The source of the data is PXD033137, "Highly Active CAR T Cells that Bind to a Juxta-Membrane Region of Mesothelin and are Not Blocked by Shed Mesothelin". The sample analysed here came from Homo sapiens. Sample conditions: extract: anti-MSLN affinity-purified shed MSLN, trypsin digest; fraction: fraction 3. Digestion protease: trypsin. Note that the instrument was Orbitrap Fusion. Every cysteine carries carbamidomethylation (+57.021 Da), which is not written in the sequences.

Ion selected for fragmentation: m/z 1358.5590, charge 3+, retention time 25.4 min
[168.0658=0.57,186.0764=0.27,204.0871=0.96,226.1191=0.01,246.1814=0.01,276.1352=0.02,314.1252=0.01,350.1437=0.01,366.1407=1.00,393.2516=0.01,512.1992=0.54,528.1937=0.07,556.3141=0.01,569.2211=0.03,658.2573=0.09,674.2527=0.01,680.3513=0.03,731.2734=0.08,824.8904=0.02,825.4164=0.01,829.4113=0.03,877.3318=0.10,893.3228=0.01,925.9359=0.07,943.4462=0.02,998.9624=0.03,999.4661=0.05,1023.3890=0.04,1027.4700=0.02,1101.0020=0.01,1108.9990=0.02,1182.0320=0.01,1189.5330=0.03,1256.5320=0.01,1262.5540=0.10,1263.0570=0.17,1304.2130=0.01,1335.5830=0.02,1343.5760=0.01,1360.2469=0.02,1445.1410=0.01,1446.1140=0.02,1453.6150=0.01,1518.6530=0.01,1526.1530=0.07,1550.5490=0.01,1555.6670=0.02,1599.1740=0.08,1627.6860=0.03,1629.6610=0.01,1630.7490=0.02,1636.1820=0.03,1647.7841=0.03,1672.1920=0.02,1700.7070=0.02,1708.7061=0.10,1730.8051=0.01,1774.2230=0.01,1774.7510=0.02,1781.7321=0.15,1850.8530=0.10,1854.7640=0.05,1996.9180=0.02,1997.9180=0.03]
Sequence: LAFQNMNGSEYFVK, glycosylated (about 2426 Da of glycan, composition uncertain), probability 90%
Interpreted peaks: 168.0658 (HexNAc-2H2O oxonium), 186.0764 (HexNAc-H2O oxonium), 204.0871 (HexNAc oxonium), 246.1814 (y2), 276.1352 (int. FQ), 366.1407 (HexHexNAc oxonium), 393.2516 (y3), 512.1992 (HexHexNAcFuc oxonium), 528.1937 (Hex2HexNAc oxonium), 556.3141 (y4), 829.4113 (y7), 925.9359 (Y1++), 943.4462 (y8), 998.9624 (Y1+Fuc++), 999.4661 (Y1+Fuc++ 13C), 1027.4700 (Y2++), 1189.5330 (Y4++), 1647.7841 (Y0), 1850.8530 (Y1), 1996.9180 (Y1+Fuc), 1997.9180 (Y1+Fuc 13C)